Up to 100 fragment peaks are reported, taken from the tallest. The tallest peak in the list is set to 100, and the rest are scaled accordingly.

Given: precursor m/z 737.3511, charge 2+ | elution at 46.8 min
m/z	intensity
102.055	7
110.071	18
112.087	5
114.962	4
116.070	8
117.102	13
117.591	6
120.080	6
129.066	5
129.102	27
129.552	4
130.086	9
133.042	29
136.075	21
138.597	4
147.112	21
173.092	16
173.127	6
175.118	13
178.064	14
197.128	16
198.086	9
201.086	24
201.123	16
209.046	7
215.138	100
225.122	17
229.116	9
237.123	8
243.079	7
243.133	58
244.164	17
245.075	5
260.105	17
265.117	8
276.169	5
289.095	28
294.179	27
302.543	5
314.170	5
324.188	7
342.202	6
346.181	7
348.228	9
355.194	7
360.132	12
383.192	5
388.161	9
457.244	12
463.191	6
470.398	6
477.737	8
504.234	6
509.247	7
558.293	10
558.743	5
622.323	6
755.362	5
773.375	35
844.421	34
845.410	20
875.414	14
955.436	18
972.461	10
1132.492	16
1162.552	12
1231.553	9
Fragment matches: 102.055 (a1), 120.080 (imm(F)), 129.066 (internal AG), 129.102 (y1-H2O), 130.086 (y1-NH3), 133.042 (imm(C(cam))), 136.075 (imm(Y)), 147.112 (y1), 215.138 (a2), 225.122 (b2-H2O), 237.123 (internal TY-CO), 243.133 (b2), 260.105 (internal VC[Carbamidomethyl]), 265.117 (internal TY), 276.169 (y2-H2O), 289.095 (internal C[Carbamidomethyl]Q), 294.179 (y2), 324.188 (b3-H2O), 342.202 (b3), 360.132 (internal C[Carbamidomethyl]QA), 388.161 (internal VC[Carbamidomethyl]Q), 457.244 (y3), 477.737 (y9-H2O++), 558.293 (y4), 755.362 (y7-H2O), 773.375 (y7), 844.421 (y8), 955.436 (y9-NH3), 972.461 (y9), 1132.492 (y10), 1231.553 (y11)
What it could be:
1) EIVC[Carbamidomethyl]QAGGTTYFK, probability 0.99
Elemental formula: C65H100N16O21S | Calculated mass: 1472.6970 Da | Precursor mass error: -6.3 ppm | Bond coverage: 9 of 12 | Protein's organism: Nitrospira moscoviensis | Measured neutral mass: 1472.688 Da

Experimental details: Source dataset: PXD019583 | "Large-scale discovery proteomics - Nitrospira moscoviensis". Taxonomy: Nitrospira moscoviensis. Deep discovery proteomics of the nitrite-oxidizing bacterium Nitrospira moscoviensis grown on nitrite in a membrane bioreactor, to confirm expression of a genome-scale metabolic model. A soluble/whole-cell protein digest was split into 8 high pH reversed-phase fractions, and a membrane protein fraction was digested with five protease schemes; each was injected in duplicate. Experimental condition: run type: fraction series; strain: M-1; genome: NZ_CP011801.1; material: cells; medium: NOB mineral salts medium with nitrite; setting: membrane bioreactor, steady state; extract: soluble protein fraction, high pH reversed-phase fractionated; fraction: high pH fraction 3. Proteins were digested with trypsin. Recorded on Q Exactive.